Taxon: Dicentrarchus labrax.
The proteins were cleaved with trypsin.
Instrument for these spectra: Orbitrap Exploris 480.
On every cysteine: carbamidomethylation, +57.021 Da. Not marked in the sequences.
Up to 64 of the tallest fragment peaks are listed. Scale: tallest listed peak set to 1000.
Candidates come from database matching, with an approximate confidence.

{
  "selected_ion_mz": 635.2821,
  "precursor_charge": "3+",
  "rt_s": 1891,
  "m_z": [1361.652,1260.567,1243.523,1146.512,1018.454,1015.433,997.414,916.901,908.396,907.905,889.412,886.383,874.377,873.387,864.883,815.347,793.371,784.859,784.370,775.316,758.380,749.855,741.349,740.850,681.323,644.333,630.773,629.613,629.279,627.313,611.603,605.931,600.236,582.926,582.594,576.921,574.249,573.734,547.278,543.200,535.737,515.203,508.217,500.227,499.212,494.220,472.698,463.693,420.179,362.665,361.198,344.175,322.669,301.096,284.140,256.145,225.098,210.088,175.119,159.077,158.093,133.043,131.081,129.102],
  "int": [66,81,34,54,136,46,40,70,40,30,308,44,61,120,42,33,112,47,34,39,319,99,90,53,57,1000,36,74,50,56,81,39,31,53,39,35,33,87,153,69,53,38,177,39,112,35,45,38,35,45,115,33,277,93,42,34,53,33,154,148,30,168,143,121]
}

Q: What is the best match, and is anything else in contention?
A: ASCSHTNKEMNPWWR (0.99)

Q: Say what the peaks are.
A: a2 131.08, imm. C(cam) 133.04, y1-NH3 158.09, b2 159.08, y1 175.12, int SH 225.10, int PW-CO 256.15, int PW 284.14, b3-H2O 301.10, y4 2+ 322.67, y2-NH3 344.18, y2 361.20, b9-H2O 2+ 499.21, b9 2+ 508.22, a5 515.20, b5 543.20, y3 547.28, b10 2+ 573.73, y13 3+ 582.59, y13 3+ isotope 582.93, y14 3+ 611.60, p-H2O 3+ 629.28, p-NH3 3+ 629.61, y4 644.33, y10 2+ 681.32, y11-H2O 2+ 740.85, y5-NH3 741.35, y11 2+ 749.86, y5 758.38, y12-H2O 2+ 784.37, y12-NH3 2+ 784.86, y12 2+ 793.37, y13 2+ 873.39, b8 886.38, y6 889.41, y14-H2O 2+ 907.91, y14-NH3 2+ 908.40, y14 2+ 916.90, b9-H2O 997.41, b9 1015.43, y7 1018.45, y10 1361.65